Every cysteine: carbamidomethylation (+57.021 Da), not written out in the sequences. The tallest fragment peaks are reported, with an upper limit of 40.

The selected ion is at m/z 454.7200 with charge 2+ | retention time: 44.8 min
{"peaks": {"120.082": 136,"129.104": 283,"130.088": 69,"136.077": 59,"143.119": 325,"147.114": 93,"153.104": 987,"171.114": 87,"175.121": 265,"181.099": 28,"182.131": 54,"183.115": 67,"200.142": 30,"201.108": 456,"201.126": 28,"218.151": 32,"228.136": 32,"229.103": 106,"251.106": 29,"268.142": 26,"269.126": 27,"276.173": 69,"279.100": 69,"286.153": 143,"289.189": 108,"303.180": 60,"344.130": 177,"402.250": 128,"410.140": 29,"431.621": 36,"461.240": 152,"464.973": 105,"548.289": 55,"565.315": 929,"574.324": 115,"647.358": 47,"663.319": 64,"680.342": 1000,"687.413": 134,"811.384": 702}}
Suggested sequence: PMDYVQR
Probability: 0.90
Mods: none
Calculated monoisotopic mass: 907.4222 Da
Measured neutral mass: 907.425 Da
Annotated peaks: 175.12 [y1]; 303.18 [y2]; 402.25 [y3]; 565.32 [y4]; 680.34 [y5]; 811.38 [y6]; 229.10 [b2]; 344.13 [b3]; 286.15 [y2-17]; 548.29 [y4-17]; 663.32 [y5-17]; 201.11 [a2]; 200.14 [int. VQ-28]; 228.14 [int. VQ]; 251.11 [int. DY-28]; 279.10 [int. DY]; 410.14 [int. MDY]; 136.08 [immonium Y]

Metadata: Source organism: Homo sapiens. The technique used to fragment the peptides was HCD.